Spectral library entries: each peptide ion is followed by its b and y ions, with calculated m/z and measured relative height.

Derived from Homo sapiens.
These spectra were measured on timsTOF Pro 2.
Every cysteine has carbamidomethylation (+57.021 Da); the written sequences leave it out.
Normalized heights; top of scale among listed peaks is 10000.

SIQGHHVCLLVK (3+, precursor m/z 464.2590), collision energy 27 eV
246.18,10000 "y2"
460.21,8931 "b8(2+)"
472.35,3262 "y4"
523.26,3689 "b5"
531.80,9839 "y9(2+)"
595.83,9463 "y10(2+)"
632.38,2834 "y5"
652.37,4065 "y11(2+)"
660.32,3423 "b6"
731.45,4973 "y6"
868.51,7485 "y7"

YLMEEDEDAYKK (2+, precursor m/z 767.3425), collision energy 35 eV
277.15,7227 "b2"
408.20,10000 "b3"
438.27,4307 "y3"
509.31,6089 "y4"
537.24,5049 "b4"
666.28,1039 "b5"
753.38,4307 "y6"
781.31,643 "b6"
868.40,1881 "y7"
997.45,4060 "y8"
1025.38,4653 "b8"
1096.41,2426 "b9"
1126.49,3862 "y9"
1257.53,5444 "y10"

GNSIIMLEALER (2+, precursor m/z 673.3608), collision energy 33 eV
259.10,7734 "b3"
372.19,9922 "b4"
417.25,10000 "y3"
485.27,6953 "b5"
488.28,3672 "y4"
616.31,7891 "b6"
617.33,8438 "y5"
730.41,7734 "y6"
861.45,7812 "y7"
929.48,4062 "b9"
974.53,7109 "y8"
1087.62,2656 "y9"
1174.65,6562 "y10"

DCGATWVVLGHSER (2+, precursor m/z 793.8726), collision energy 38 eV
333.09,4531 "b3"
404.12,5469 "b4"
505.17,6133 "b5"
528.25,1713 "y4"
585.27,10000 "y5"
691.25,4089 "b6"
698.36,4531 "y6"
790.32,7788 "b7"
797.43,7236 "y7"
889.39,2983 "b8"
896.49,5801 "y8"
1082.57,5249 "y9"
1183.62,6079 "y10"
1254.66,2542 "y11"
1311.68,4531 "y12"